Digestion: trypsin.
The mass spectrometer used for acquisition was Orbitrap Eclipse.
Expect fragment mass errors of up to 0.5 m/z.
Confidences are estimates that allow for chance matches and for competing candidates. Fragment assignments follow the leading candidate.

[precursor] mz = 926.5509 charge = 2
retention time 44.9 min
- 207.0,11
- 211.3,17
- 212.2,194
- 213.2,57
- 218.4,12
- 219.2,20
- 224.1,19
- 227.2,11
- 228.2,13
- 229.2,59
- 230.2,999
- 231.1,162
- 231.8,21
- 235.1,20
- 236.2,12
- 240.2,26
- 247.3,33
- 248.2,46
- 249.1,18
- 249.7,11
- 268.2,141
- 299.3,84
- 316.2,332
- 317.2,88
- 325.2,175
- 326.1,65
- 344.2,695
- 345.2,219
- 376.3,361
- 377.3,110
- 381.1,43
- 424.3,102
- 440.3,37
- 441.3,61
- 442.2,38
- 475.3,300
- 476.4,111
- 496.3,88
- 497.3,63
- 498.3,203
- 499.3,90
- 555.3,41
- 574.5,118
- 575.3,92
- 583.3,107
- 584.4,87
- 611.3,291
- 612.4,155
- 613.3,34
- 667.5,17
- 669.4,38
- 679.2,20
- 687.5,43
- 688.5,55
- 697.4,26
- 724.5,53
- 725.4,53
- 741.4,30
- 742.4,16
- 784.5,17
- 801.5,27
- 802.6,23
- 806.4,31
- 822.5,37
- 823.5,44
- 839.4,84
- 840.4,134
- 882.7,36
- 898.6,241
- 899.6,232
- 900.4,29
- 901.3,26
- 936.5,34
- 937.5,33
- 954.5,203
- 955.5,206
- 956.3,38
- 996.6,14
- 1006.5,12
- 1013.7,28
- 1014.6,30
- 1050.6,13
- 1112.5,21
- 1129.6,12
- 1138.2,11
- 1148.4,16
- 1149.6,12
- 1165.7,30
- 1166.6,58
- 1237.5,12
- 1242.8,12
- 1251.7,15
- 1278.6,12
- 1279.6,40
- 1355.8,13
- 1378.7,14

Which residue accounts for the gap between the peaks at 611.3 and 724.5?
Peak-to-peak difference 113.2; matches leucine or isoleucine (L/I), residue mass 113.1.

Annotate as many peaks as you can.
376.3 -> y1 | 475.3 -> y2 | 574.5 -> y3 | 687.5 -> y4 | 801.5 -> y5 | 898.6 -> y6 | 1013.7 -> y7 | 344.2 -> b1 | 441.3 -> b2 | 498.3 -> b3 | 611.3 -> b4 | 724.5 -> b5 | 839.4 -> b6 | 954.5 -> b7 | 1165.7 -> b9 | 424.3 -> b2-NH3 | 822.5 -> b6-NH3 | 936.5 -> b7-H2O | 316.2 -> a1 | 583.3 -> a4 | 377.3 -> y1 M+1 | 476.4 -> y2 M+1 | 499.3 -> b3 M+1 | 612.4 -> b4 M+1

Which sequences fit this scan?
(+229.16)-NPGLLDDPNLVVK(+229.16)
Confidence in the match: very high, 99%

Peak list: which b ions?
b1, b2, b3, b4, b5, b6, b7 and b9.

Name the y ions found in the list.
y1, y2, y3, y4, y5, y6 and y7.

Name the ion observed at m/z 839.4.
The signal at m/z 839.4 is annotated b6: the first 6 residues (NPGLLD), charge 1+.

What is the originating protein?
Phosphatidate phosphatase LPIN3 (Lpin3, Q99PI4), residues 467 to 479.